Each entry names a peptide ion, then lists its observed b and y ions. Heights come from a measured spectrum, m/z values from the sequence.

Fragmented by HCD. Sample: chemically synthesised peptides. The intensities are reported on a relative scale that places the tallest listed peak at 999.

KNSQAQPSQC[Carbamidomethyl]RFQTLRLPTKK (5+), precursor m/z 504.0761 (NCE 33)
-----
> (126.090) 9 <y3^3>
> (147.113) 366 <y1>
> (229.622) 83 <b4^2>
> (243.145) 68 <b2>
> (265.140) 110 <b5^2>
> (275.208) 67 <y2>
> (330.177) 63 <b3>
> (458.236) 329 <b4>
> (473.308) 18 <y4>
> (516.633) 32 <y12^3>
> (529.273) 363 <b5>
> (559.319) 63 <y13^3>
> (588.330) 144 <y14^3>
> (616.380) 11 <y10^2>
> (620.681) 999 <y15^3>
> (774.446) 59 <y12^2>
> (838.475) 83 <y13^2>
> (881.991) 255 <y14^2>
> (930.517) 20 <y15^2>
-----

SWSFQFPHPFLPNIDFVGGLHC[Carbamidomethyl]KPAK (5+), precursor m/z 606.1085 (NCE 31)
-----
> (147.113) 187 <y1>
> (218.150) 46 <y2>
> (274.119) 960 <b2>
> (315.203) 351 <y3>
> (361.151) 150 <b3>
> (370.697) 106 <y6^2>
> (405.222) 26 <y11^3>
> (427.239) 39 <y7^2>
> (443.298) 81 <y4>
> (455.750) 110 <y8^2>
> (481.259) 25 <y13^3>
> (484.261) 999 <y9^2>
> (533.795) 711 <y10^2>
> (551.624) 101 <y15^3>
> (603.328) 167 <y5>
> (607.329) 866 <y11^2>
> (631.293) 48 <b10^2>
> (636.278) 60 <b5>
> (664.843) 861 <y12^2>
> (687.835) 140 <b11^2>
> (716.379) 43 <y19^3>
> (721.385) 241 <y13^2>
> (736.362) 50 <b12^2>
> (740.387) 210 <y6>
> (778.406) 110 <y14^2>
> (793.383) 66 <b13^2>
> (826.932) 67 <y15^2>
> (840.439) 65 <y22^3>
> (853.471) 52 <y7>
> (910.493) 60 <y8>
> (967.514) 243 <y9>
> (1005.535) 78 <y18^2>
> (1066.583) 51 <y10>
> (1374.663) 88 <b11>
-----

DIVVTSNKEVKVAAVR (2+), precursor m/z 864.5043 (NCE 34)
-----
> (175.119) 234 <y1>
> (229.118) 999 <b2>
> (274.187) 42 <y2>
> (328.187) 945 <b3>
> (345.224) 69 <y3>
> (416.262) 172 <y4>
> (427.255) 168 <b4>
> (429.240) 29 <b8^2>
> (500.319) 47 <y9^2>
> (515.330) 133 <y5>
> (528.303) 65 <b5>
> (557.341) 49 <y10^2>
> (600.857) 140 <y11^2>
> (643.425) 190 <y6>
> (651.380) 393 <y12^2>
> (692.396) 80 <b13^2>
> (700.915) 366 <y13^2>
> (742.493) 246 <y7>
> (750.449) 318 <y14^2>
> (806.991) 35 <y15^2>
> (871.536) 376 <y8>
> (986.515) 36 <b9>
> (999.631) 161 <y9>
> (1085.584) 16 <b10>
> (1113.674) 159 <y10>
> (1200.706) 321 <y11>
> (1301.754) 445 <y12>
> (1383.784) 31 <b13>
> (1400.822) 164 <y13>
> (1499.890) 27 <y14>
-----

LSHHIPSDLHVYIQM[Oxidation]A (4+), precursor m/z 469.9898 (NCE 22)
-----
> (201.123) 138 <b2>
> (237.090) 318 <y2>
> (294.666) 390 <b5^2>
> (338.182) 59 <b3>
> (365.149) 34 <y3>
> (379.865) 93 <b10^3>
> (412.888) 35 <b11^3>
> (444.222) 282 <b8^2>
> (467.242) 473 <b12^3>
> (475.241) 415 <b4>
> (478.233) 23 <y4>
> (504.937) 643 <b13^3>
> (547.623) 682 <b14^3>
> (553.271) 61 <y9^2>
> (588.325) 273 <b5>
> (596.635) 97 <b15^3>
> (618.828) 266 <b11^2>
> (645.313) 119 <y11^2>
> (700.359) 684 <b12^2>
> (756.902) 999 <b13^2>
> (820.931) 242 <b14^2>
> (887.437) 24 <b8>
> (1000.521) 21 <b9>
-----

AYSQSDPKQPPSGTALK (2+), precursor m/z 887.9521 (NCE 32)
-----
> (147.113) 87 <y1>
> (235.108) 142 <b2>
> (260.197) 76 <y2>
> (322.140) 53 <b3>
> (331.234) 40 <y3>
> (432.282) 15 <y4>
> (450.198) 33 <b4>
> (489.303) 29 <y5>
> (513.801) 8 <y10^2>
> (537.230) 25 <b5>
> (562.327) 119 <y11^2>
> (576.335) 24 <y6>
> (652.257) 118 <b6>
> (663.357) 24 <y13^2>
> (672.315) 6 <b13^2>
> (673.388) 92 <y7>
> (722.839) 14 <b14^2>
> (727.386) 21 <y14^2>
> (758.357) 21 <b15^2>
> (770.441) 999 <y8>
> (770.902) 127 <y15^2>
> (852.434) 32 <y16^2>
> (877.405) 21 <b8>
> (898.499) 46 <y9>
> (1005.464) 221 <b9>
> (1026.594) 24 <y10>
> (1102.516) 16 <b10>
> (1123.647) 490 <y11>
> (1238.674) 35 <y12>
> (1286.601) 8 <b12>
> (1325.706) 44 <y13>
> (1515.707) 14 <b15>
> (1540.797) 14 <y15>
> (1628.792) 10 <b16>
-----

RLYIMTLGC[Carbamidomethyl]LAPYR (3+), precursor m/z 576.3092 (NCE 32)
-----
> (175.119) 240 <y1>
> (217.132) 161 <b3^2>
> (218.121) 100 <y3^2>
> (338.182) 38 <y2>
> (389.718) 37 <b6^2>
> (390.197) 30 <y6^2>
> (433.256) 54 <b3>
> (435.235) 669 <y3>
> (446.260) 32 <b7^2>
> (506.272) 999 <y4>
> (546.340) 312 <b4>
> (619.356) 566 <y5>
> (677.380) 278 <b5>
> (778.428) 688 <b6>
> (836.408) 849 <y7>
> (891.512) 177 <b7>
> (948.534) 317 <b8>
> (1050.540) 52 <y9>
> (1108.564) 211 <b9>
-----

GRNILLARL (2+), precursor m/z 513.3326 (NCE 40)
-----
> (132.102) 190 <y1>
> (214.130) 243 <b2>
> (277.674) 24 <b5^2>
> (288.203) 80 <y2>
> (328.173) 178 <b3>
> (334.216) 25 <b6^2>
> (359.240) 453 <y3>
> (441.257) 304 <b4>
> (447.785) 225 <b8^2>
> (472.324) 941 <y4>
> (484.822) 29 <y8^2>
> (554.341) 729 <b5>
> (585.408) 999 <y5>
> (667.425) 662 <b6>
> (698.492) 290 <y6>
> (738.462) 406 <b7>
> (812.535) 558 <y7>
-----

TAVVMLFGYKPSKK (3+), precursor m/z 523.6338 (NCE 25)
-----
> (147.113) 43 <y1>
> (173.092) 395 <b2>
> (230.150) 1 <y4^2>
> (272.160) 118 <b3>
> (275.208) 4 <y2>
> (362.240) 2 <y3>
> (371.229) 19 <b4>
> (375.729) 2 <y6^2>
> (404.240) 9 <y7^2>
> (459.293) 37 <y4>
> (477.774) 36 <y8^2>
> (502.269) 6 <b5>
> (534.316) 81 <y9^2>
> (587.388) 10 <y5>
> (599.836) 367 <y10^2>
> (604.331) 3 <b11^2>
> (615.353) 4 <b6>
> (649.370) 639 <y11^2>
> (698.905) 999 <y12^2>
> (734.423) 119 <y13^2>
> (750.451) 10 <y6>
> (807.472) 48 <y7>
> (819.443) 1 <b8>
> (954.541) 42 <y8>
> (1067.625) 15 <y9>
> (1198.665) 12 <y10>
-----

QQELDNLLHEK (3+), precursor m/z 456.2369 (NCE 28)
-----
> (147.113) 122 <y1>
> (207.111) 56 <y3^2>
> (257.124) 62 <b2>
> (263.653) 119 <y4^2>
> (276.155) 225 <y2>
> (320.195) 124 <y5^2>
> (377.216) 262 <y6^2>
> (386.167) 62 <b3>
> (413.214) 697 <y3>
> (434.730) 526 <y7^2>
> (491.272) 393 <y8^2>
> (499.251) 42 <b4>
> (526.298) 999 <y4>
> (555.793) 292 <y9^2>
> (610.799) 92 <b10^2>
> (614.278) 55 <b5>
> (619.822) 27 <y10^2>
> (639.382) 306 <y5>
> (728.321) 106 <b6>
> (753.425) 187 <y6>
> (841.405) 8 <b7>
> (868.452) 236 <y7>
> (981.536) 27 <y8>
-----

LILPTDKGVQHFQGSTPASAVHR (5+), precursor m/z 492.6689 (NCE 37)
-----
> (156.593) 56 <y2^2>
> (175.119) 411 <y1>
> (206.127) 93 <y3^2>
> (227.175) 409 <b2>
> (241.645) 56 <y4^2>
> (285.161) 72 <y5^2>
> (312.178) 310 <y2>
> (340.259) 20 <b3>
> (369.206) 222 <y7^2>
> (370.860) 20 <y11^3>
> (411.246) 340 <y3>
> (482.283) 332 <y4>
> (491.757) 70 <y10^2>
> (541.278) 19 <y15^3>
> (569.315) 999 <y5>
> (640.353) 373 <y6>
> (737.405) 413 <y7>
> (739.412) 54 <b13^2>
> (838.453) 26 <y8>
> (925.485) 29 <y9>
> (982.506) 81 <y10>
> (1110.565) 37 <y11>
-----

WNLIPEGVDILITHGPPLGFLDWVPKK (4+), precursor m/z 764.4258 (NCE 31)
-----
> (147.113) 76 <y1>
> (275.208) 29 <y2>
> (301.130) 565 <b2>
> (372.261) 422 <y3>
> (414.214) 750 <b3>
> (443.263) 36 <y7^2>
> (471.329) 55 <y4>
> (527.298) 152 <b4>
> (545.308) 35 <y9^2>
> (650.377) 43 <y11^2>
> (657.408) 104 <y5>
> (698.903) 114 <y12^2>
> (727.414) 76 <y13^2>
> (772.435) 108 <y6>
> (795.943) 51 <y14^2>
> (801.438) 42 <b14^2>
> (843.469) 999 <y23^3>
> (846.467) 62 <y15^2>
> (878.475) 33 <b16^2>
> (881.163) 78 <y24^3>
> (885.519) 102 <y7>
> (903.009) 81 <y16^2>
> (959.551) 116 <y17^2>
> (1016.093) 73 <y18^2>
> (1032.588) 156 <y8>
> (1073.607) 128 <y19^2>
> (1089.609) 124 <y9>
> (1151.651) 126 <y21^2>
> (1216.173) 51 <y22^2>
> (1264.699) 81 <y23^2>
> (1396.799) 29 <y12>
> (1453.820) 45 <y13>
> (1454.792) 41 <b26^2>
-----

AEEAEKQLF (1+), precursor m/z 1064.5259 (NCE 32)
-----
> (166.086) 62 <y1>
> (201.087) 833 <b2>
> (330.130) 838 <b3>
> (401.167) 542 <b4>
> (530.209) 418 <b5>
> (535.324) 271 <y4>
> (658.304) 158 <b6>
> (664.366) 73 <y5>
> (786.363) 999 <b7>
> (899.447) 377 <b8>
-----

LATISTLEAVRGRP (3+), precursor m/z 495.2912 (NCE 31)
-----
> (116.071) 110 <y1>
> (185.128) 174 <b2>
> (286.176) 71 <b3>
> (328.204) 60 <y6^2>
> (329.193) 18 <y3>
> (392.725) 15 <y7^2>
> (449.267) 34 <y8^2>
> (499.791) 119 <y9^2>
> (543.307) 999 <y10^2>
> (599.849) 321 <y11^2>
> (650.373) 908 <y12^2>
> (684.902) 85 <b13^2>
> (685.891) 412 <y13^2>
-----